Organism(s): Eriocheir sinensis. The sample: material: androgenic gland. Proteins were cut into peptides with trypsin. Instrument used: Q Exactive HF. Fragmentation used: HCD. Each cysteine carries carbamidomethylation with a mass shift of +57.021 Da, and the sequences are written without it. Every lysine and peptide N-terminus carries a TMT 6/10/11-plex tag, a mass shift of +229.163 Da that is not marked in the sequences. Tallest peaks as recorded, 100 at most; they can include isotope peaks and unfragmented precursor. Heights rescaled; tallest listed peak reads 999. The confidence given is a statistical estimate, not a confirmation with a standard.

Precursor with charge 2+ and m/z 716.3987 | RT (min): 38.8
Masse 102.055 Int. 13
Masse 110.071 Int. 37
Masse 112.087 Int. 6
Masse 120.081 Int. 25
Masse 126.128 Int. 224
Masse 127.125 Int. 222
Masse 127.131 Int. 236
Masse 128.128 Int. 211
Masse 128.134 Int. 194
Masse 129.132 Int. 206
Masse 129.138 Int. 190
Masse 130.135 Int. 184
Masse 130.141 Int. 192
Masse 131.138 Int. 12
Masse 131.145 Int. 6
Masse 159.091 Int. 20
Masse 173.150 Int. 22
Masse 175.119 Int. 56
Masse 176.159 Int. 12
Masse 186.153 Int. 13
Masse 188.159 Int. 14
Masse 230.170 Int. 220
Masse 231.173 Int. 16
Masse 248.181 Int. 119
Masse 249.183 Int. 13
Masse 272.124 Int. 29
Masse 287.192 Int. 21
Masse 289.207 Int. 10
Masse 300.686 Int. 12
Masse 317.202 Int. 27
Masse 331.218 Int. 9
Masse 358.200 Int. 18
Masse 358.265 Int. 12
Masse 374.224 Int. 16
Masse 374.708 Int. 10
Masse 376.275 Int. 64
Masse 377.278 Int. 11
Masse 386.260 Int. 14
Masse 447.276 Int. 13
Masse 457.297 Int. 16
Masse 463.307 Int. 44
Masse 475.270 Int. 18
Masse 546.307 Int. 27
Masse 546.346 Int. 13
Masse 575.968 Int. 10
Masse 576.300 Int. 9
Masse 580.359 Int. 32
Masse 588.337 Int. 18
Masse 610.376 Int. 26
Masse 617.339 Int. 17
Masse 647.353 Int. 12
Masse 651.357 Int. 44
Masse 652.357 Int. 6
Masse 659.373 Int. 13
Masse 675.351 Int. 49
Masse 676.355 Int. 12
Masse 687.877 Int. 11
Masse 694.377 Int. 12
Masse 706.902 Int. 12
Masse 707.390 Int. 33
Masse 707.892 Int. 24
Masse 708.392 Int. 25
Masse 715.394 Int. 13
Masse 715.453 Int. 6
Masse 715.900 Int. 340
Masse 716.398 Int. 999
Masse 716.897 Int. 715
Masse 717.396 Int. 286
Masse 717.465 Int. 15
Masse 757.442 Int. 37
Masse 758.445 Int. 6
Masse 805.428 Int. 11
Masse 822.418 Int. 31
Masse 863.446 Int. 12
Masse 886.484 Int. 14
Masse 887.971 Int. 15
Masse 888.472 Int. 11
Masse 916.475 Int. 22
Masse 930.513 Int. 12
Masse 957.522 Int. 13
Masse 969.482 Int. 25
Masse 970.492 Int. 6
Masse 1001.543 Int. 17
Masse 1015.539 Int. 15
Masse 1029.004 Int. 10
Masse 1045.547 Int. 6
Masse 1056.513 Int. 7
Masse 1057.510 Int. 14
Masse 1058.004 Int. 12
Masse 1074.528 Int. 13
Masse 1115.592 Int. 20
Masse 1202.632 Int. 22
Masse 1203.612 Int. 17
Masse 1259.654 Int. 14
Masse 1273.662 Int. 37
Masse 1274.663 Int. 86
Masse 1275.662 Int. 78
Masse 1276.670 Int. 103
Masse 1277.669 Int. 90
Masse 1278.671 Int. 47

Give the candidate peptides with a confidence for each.
SGTAEFFSK
Match confidence: near certain

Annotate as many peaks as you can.
ion	m/z
y1	376.275
y2	463.307
y3	610.376
y4	757.442
y5	886.484
y6	957.522
y8	1115.592
b1	317.202
b2	374.224
b3	475.270
b4	546.307
b5	675.351
b6	822.418
b7	969.482
b8	1056.513
y1-18	358.265
a1	289.207
a3	447.276
a5	647.353
precursor-18(2+)	707.390
precursor(2+)	716.398
imm E	102.055
imm F	120.081
intact tag	230.170
reporter ion	126.128
reporter ion	127.125
reporter ion	127.131
reporter ion	128.128
reporter ion	128.134
reporter ion	129.132
reporter ion	129.138
reporter ion	130.135
reporter ion	130.141
reporter ion	131.138
reporter ion	131.145
intact tag M+1	231.173
y1 M+1	377.278
b5 M+1	676.355
precursor-18(2+) M+1	707.892
precursor-18(2+) M+2	708.392
precursor(2+) M+1	716.897
precursor(2+) M+2	717.396
y4 M+1	758.445
b7 M+1	970.492

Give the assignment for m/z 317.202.
m/z 317.202 represents b1, namely the first residue (S), charge 1+.

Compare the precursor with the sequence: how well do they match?
Calculation gives m/z 716.3978, hence an error of +1.2 ppm.

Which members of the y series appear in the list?
y1, y2, y3, y4, y5, y6 and y8.